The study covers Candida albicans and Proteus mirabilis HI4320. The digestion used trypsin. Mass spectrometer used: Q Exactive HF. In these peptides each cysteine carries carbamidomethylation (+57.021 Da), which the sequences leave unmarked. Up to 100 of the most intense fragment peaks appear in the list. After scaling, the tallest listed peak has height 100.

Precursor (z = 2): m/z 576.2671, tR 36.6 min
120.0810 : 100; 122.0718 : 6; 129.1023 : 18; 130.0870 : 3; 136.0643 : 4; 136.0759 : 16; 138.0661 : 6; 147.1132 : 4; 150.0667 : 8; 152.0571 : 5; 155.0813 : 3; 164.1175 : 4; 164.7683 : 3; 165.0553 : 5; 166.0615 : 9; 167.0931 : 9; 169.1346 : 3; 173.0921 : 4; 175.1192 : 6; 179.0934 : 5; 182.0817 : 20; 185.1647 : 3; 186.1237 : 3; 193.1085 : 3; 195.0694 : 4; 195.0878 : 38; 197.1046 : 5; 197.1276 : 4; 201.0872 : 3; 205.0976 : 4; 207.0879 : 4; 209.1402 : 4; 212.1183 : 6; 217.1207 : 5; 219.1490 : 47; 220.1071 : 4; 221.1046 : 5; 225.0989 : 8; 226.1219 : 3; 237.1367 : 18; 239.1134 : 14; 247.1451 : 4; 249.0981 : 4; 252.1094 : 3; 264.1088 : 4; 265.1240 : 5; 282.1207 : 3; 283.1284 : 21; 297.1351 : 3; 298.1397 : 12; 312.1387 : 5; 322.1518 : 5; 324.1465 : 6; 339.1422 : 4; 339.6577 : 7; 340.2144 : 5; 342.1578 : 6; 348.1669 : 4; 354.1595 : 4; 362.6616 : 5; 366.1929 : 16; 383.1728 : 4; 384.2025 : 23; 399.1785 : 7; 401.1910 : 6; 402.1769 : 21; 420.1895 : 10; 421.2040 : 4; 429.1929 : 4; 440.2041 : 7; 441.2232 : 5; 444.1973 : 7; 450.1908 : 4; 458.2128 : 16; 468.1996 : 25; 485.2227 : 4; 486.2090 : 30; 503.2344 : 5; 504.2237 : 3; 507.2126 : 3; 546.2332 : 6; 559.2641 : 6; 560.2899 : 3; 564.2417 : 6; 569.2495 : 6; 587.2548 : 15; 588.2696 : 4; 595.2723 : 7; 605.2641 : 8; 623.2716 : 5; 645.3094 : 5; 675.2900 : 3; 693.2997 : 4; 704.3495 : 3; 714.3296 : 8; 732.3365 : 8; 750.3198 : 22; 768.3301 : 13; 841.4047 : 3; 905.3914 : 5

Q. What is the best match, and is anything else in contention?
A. FVHGFGSHTY - 0.99

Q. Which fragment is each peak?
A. immonium F = 120.0810; immonium Y = 136.0759; int HG-CO = 167.0931; y1 = 182.0817; int HG = 195.0878; int SH-CO = 197.1046; int GF = 205.0976; int SH-H2O = 207.0879; int VH-CO = 209.1402; a2 = 219.1490; int HT-H2O = 221.1046; int SH = 225.0989; int VH = 237.1367; int HT = 239.1134; b2 = 247.1451; int GSH-H2O = 264.1088; int GSH = 282.1207; y2 = 283.1284; int HGF = 342.1578; b3-H2O = 366.1929; b3 = 384.2025; int HGFG = 399.1785; y3-H2O = 402.1769; y3 = 420.1895; b4 = 441.2232; y8-H2O++ = 444.1973; y4 = 507.2126; y5-H2O = 546.2332; y5 = 564.2417; b6 = 645.3094; y6-H2O = 693.2997; a7 = 704.3495; b7-H2O = 714.3296; b7 = 732.3365; y7-H2O = 750.3198; y7 = 768.3301; y8 = 905.3914

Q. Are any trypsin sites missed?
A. It has none.

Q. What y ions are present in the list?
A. y1, y2, y3, y4, y5, y7 and y8.